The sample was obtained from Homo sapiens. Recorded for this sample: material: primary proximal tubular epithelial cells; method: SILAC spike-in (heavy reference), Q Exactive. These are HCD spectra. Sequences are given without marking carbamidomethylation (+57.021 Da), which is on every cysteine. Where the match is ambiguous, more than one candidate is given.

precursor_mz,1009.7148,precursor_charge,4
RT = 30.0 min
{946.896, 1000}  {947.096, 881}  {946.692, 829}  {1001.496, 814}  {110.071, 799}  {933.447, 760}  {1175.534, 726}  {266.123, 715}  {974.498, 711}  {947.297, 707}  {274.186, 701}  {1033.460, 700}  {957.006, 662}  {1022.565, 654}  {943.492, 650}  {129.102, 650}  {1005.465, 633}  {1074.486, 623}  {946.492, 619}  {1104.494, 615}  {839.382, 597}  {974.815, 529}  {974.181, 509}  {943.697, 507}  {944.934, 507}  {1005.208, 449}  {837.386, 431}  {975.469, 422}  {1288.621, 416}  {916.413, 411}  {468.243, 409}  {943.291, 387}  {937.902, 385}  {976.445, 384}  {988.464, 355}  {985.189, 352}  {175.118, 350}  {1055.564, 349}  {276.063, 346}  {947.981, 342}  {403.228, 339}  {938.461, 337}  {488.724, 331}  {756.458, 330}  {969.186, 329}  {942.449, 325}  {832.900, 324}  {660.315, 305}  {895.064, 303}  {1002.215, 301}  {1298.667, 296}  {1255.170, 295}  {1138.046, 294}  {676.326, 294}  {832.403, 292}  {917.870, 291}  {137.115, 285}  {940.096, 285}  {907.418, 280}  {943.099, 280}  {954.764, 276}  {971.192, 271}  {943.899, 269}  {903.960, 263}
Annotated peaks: y1+ +R 175.118 | y2+ +V 274.186 | y3+ +E 403.228 | y6+ +ASD 676.326 | y7+ +Y 839.382 | y8+ +H 976.445 | y8++ 488.724 | y9+ +G 1033.460 | y10+ +A 1104.494 | y11+ +A 1175.534 | y12+ +L 1288.621 | y22++ 1138.046 | b2+ +HQ 266.123 | b5+ +EHK 660.315 | b9+ 1074.486 | b16++ 944.934 | b17++ +S 988.464 | b25+++ 916.413 | b8-NH3+ 942.449 | p-NH3++++ 1005.208 | immonium H 110.071 | p-NH3++++ isotope 1005.465
Peptide: HQEHKGEIDAHEDSFKSADESGQALLAAGHYASDEVR isolated at M+1
Probability correct: 0.55
Not ruled out: HQEHKGEIDAHEDSFKSADESGQ(+0.98)ALLAAGHYASDEVR, probability 0.30
Deamidation and a 13C precursor both add about 1 Da.
Organism: Homo sapiens
Precursor neutral mass: 4034.830 Da (M+1 peak)